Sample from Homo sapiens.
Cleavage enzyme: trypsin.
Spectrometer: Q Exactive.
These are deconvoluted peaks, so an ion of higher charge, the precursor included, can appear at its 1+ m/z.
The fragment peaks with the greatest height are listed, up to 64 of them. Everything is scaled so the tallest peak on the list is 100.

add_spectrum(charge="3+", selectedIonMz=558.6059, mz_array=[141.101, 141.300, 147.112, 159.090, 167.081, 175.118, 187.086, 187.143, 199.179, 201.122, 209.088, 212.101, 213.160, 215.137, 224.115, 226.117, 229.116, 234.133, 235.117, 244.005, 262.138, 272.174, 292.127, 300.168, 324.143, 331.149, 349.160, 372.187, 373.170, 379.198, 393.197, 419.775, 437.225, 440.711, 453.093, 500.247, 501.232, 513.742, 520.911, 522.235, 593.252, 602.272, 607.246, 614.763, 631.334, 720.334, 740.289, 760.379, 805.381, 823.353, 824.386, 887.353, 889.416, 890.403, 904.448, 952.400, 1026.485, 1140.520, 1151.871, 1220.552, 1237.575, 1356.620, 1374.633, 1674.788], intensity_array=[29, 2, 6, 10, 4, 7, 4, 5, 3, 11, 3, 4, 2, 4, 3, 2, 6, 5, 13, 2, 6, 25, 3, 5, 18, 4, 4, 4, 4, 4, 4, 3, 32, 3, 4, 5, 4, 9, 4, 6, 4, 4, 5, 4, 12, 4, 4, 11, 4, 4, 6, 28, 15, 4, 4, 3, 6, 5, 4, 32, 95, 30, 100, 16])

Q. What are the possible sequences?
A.
1. LWHPNHEELQQDK (99%)

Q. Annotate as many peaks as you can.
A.
y_1: 147.112
immonium W: 159.090
y_3-NH3 2+: 187.086
PN internal: 212.101
HP internal: 235.117
y_2: 262.138
a_2: 272.174
b_2: 300.168
WH internal: 324.143
HPN internal: 349.160
y_3-H2O: 372.187
y_3-NH3: 373.170
b_6 2+: 393.197
b_3: 437.225
y_4-H2O: 500.247
y_4-NH3: 501.232
y_8 2+: 513.742
y_12 3+: 520.911
b_8 2+: 522.235
PNHEE internal: 607.246
y_5: 631.334
y_6: 760.379
y_7: 889.416
y_8: 1026.485
y_9: 1140.520
y_10-NH3: 1220.552
y_10: 1237.575
y_11-H2O: 1356.620
y_11: 1374.633